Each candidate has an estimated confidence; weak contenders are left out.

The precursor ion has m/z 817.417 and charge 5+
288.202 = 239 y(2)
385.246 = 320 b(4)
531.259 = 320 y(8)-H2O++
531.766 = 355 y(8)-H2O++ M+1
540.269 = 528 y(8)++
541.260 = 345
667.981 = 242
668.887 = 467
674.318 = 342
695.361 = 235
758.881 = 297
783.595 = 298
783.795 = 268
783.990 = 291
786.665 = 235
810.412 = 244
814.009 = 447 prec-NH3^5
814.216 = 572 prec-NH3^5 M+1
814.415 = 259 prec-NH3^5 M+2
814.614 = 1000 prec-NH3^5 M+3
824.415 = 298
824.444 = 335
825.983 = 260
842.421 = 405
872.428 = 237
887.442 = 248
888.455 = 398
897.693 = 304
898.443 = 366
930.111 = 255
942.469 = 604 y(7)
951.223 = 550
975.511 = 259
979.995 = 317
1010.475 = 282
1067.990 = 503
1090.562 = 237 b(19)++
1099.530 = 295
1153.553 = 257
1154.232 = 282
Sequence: GILTLKYPIEHGIITNWDDMEKIWHHTFYNELR
Match confidence: 0.60

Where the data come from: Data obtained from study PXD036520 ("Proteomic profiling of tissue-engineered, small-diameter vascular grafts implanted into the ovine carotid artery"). Taxon: Ovis aries. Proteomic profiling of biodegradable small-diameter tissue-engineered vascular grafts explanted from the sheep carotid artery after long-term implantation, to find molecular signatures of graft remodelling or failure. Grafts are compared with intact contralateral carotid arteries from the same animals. Enzyme used for proteolysis: trypsin. Acquisition was done on timsTOF Pro.